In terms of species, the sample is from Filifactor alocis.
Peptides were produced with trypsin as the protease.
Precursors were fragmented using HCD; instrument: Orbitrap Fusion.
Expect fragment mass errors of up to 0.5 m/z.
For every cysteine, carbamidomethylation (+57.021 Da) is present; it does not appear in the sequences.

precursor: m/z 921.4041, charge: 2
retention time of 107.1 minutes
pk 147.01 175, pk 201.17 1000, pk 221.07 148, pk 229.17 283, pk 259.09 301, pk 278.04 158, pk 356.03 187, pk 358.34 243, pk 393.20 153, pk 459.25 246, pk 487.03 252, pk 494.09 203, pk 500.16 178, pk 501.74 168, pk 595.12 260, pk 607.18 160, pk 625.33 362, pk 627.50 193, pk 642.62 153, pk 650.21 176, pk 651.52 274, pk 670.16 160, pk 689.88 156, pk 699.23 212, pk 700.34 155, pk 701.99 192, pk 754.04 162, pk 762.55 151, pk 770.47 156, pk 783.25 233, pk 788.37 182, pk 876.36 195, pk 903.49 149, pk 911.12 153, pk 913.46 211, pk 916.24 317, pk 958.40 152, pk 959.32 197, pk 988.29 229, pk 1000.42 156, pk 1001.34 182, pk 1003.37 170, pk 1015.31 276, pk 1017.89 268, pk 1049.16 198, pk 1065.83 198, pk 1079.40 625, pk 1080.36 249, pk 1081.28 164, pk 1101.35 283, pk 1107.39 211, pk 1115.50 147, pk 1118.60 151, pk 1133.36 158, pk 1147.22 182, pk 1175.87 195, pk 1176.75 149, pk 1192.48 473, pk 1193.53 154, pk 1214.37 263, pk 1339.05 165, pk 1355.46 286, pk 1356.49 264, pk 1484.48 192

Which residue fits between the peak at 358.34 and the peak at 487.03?
The peaks are 128.69 apart, matching glutamate (E) with residue mass 129.04.

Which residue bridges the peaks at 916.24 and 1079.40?
The interval measures 163.16 and matches tyrosine (Y), residue mass 163.06.

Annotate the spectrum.
147.01 -> y1 | 278.04 -> y2 | 494.09 -> y4 | 625.33 -> y5 | 788.37 -> y6 | 916.24 -> y7 | 1079.40 -> y8 | 1192.48 -> y9 | 1355.46 -> y10 | 1484.48 -> y11 | 229.17 -> b2 | 358.34 -> b3 | 487.03 -> b4 | 650.21 -> b5 | 607.18 -> y5-H2O | 201.17 -> a2 | 1080.36 -> y8+i | 1193.53 -> y9+i | 1356.49 -> y10+i

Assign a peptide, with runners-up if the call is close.
DIEEYIYQYMSEMK (99%)